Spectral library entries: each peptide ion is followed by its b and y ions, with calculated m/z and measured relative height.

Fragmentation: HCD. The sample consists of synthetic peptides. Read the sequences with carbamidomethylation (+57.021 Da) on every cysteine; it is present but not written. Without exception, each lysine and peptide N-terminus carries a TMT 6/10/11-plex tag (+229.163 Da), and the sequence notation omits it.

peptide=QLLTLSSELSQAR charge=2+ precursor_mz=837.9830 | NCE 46
175.119 44 y1
246.156 8 y2
358.229 100 b1
374.215 5 y3
461.247 7 y4
471.313 48 b2
574.331 16 y5
584.397 31 b3
685.445 28 b4
703.373 3 y6
790.405 4 y7
798.529 8 b5
877.437 6 y8
885.561 6 b6
972.593 3 b7
990.521 4 y9
1091.569 6 y10
1101.635 3 b8
1204.653 4 y11
1317.737 2 y12

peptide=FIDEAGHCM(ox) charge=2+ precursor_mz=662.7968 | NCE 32
166.053 5 y1
326.084 26 y2
377.239 8 b1
463.143 8 y3
490.323 6 b2
500.258 32 b7 2+
520.164 4 y4
580.274 19 b8 2+
591.201 3 y5
605.350 28 b3
720.244 2 y6
734.392 26 b4
805.429 27 b5
835.271 2 y7
862.451 100 b6
948.355 2 y8
999.510 21 b7

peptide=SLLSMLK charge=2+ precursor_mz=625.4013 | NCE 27
317.202 44 b1
376.276 72 y1
430.286 92 b2
489.360 50 y2
543.370 97 b3
620.400 40 y3
630.402 32 b4
707.432 100 y4
761.443 21 b5
820.516 47 y5
874.527 32 b6
933.600 25 y6

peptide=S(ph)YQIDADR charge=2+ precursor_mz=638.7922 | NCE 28
175.119 80 y1
290.146 4 y2
361.183 100 y3
397.169 23 b1
476.210 14 y4
589.294 43 y5
688.290 14 b3
717.353 7 y6
801.375 14 b4
880.416 20 y7
916.401 37 b5
987.439 4 b6
1102.466 18 b7

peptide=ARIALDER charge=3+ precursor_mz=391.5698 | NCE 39
175.119 37 y1
229.158 19 b2 2+
285.700 2 b3 2+
301.207 7 b1
304.162 100 y2
321.218 9 b4 2+
377.760 6 b5 2+
419.188 12 y3
435.274 52 b6 2+
457.308 1 b2
499.795 3 b7 2+
532.273 8 y4
603.310 9 y5
641.430 2 b4
716.394 3 y6

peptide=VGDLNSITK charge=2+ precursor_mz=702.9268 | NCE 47
329.239 34 b1
376.276 53 y1
386.260 16 b2
477.323 27 y2
501.287 100 b3
590.407 5 y3
614.371 11 b4
677.440 6 y4
728.414 20 b5
791.482 3 y5
815.446 10 b6
904.567 2 y6
928.530 1 b7

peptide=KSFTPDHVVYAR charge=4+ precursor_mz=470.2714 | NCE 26
175.119 4 y1
246.156 2 y2
304.182 2 y5 2+
372.711 12 y6 2+
409.219 18 y3
411.268 2 b3 2+
424.576 60 b7 3+
457.599 19 b8 3+
461.792 8 b4 2+
478.751 2 y8 2+
490.622 6 b9 3+
508.288 66 y4
544.977 1 b10 3+
567.832 100 b6 2+
607.356 25 y5
636.361 37 b7 2+
744.415 1 y6

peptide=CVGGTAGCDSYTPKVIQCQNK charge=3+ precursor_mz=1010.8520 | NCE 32
376.276 29 y1
390.201 29 b1
489.269 21 b2
490.319 7 y2
618.377 14 y3
704.360 14 b5
775.397 14 b6
778.408 21 y4
786.968 100 y9 2+
832.418 7 b7
837.492 36 y10 2+
906.466 21 y5
956.969 29 b14 2+
962.540 57 y12 2+
1006.503 29 b15 2+
1019.551 21 y6
1063.045 14 b16 2+
1107.476 29 b9
1118.619 7 y7
1127.074 14 b17 2+
1271.643 7 y19 2+
1321.178 7 y20 2+
1572.930 7 y9

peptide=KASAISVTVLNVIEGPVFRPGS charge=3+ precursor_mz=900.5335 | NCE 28
260.124 15 y3
416.225 8 y4
465.313 8 b5 2+
508.829 8 b6 2+
558.363 23 b7 2+
608.887 69 b8 2+
658.421 77 b9 2+
714.963 77 b10 2+
759.415 31 y7
771.985 100 b11 2+
816.436 77 y8
821.519 100 b12 2+
878.061 31 b13 2+
942.582 46 b14 2+
945.479 54 y9
971.093 15 b15 2+
1058.563 54 y10
1157.631 15 y11
1220.738 8 b19 2+
1271.674 38 y12
1384.758 15 y13

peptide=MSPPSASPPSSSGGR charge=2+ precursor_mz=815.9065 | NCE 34
175.119 9 y1
289.162 2 y3
361.211 67 b1
372.685 1 y8 2+
376.194 4 y4
448.243 100 b2
463.226 3 y5
543.762 5 y12 2+
545.295 4 b3
550.258 1 y6
592.289 52 y13 2+
635.805 2 y14 2+
647.311 6 y7
729.380 6 b5
744.363 33 y8
800.417 15 b6
831.396 15 y9
887.449 26 b7
902.433 7 y10
989.465 6 y11
1086.517 19 y12
1168.587 1 b10
1183.570 51 y13
1270.602 27 y14
1456.694 2 b14

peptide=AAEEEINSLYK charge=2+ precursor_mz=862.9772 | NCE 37
301.207 55 b1
372.244 36 b2
376.276 63 y1
501.287 47 b3
539.339 58 y2
630.330 53 b4
652.423 20 y3
739.455 25 y4
759.372 100 b5
853.498 32 y5
872.456 36 b6
966.582 17 y6
986.499 36 b7
1073.531 30 b8
1095.625 10 y7
1186.615 13 b9
1224.667 8 y8
1349.679 7 b10
1353.710 6 y9
1424.747 8 y10

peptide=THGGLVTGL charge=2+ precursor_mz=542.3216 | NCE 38
132.102 12 y1
189.123 19 y2
290.171 13 y3
291.664 97 b4 2+
331.218 5 b1
348.206 100 b5 2+
397.740 12 b6 2+
448.264 4 b7 2+
468.277 12 b2
476.774 10 b8 2+
525.298 5 b3
582.320 47 b4
695.404 65 b5
794.472 19 b6
952.541 1 b8